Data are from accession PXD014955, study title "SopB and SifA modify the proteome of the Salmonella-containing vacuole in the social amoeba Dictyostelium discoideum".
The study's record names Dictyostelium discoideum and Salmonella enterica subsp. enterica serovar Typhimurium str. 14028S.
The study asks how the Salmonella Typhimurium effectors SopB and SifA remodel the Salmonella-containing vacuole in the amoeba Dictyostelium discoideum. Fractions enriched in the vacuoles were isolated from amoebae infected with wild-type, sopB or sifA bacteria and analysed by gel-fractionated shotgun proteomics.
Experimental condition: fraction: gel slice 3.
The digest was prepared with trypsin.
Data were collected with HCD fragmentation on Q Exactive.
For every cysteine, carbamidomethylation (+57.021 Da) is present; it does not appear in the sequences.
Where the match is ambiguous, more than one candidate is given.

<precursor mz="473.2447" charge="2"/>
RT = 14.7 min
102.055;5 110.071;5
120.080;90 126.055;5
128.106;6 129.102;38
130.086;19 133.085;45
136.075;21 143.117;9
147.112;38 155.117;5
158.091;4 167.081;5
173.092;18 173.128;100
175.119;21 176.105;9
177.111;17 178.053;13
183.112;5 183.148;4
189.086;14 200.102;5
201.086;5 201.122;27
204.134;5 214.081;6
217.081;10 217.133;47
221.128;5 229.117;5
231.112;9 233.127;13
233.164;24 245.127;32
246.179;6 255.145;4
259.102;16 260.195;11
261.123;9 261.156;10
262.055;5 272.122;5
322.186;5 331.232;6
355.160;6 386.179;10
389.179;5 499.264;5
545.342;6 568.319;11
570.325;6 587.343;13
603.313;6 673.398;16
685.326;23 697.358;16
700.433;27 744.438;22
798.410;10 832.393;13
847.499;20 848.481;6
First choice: LFAEYFR
Confidence: 85%
Competing matches: anything else 15%
Mods: none; Elemental formula: C47H64N10O11; Share of listed intensity explained: 22%; Bonds covered: 4 of 6; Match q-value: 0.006; Protein match: DOCK family protein (docB, Q55BQ8); Taxon: Dictyostelium discoideum; Neutral mass: 944.475 Da; Residues the ladder does not order: A3-Y5
Annotation: immonium E = 102.055 | immonium F = 120.080 | immonium Y = 136.075 | y1-NH3 = 158.091 | y1 = 175.119 | a2 = 233.164 | b2 = 261.156 | y2 = 322.186 | y5 = 685.326 | y6 = 832.393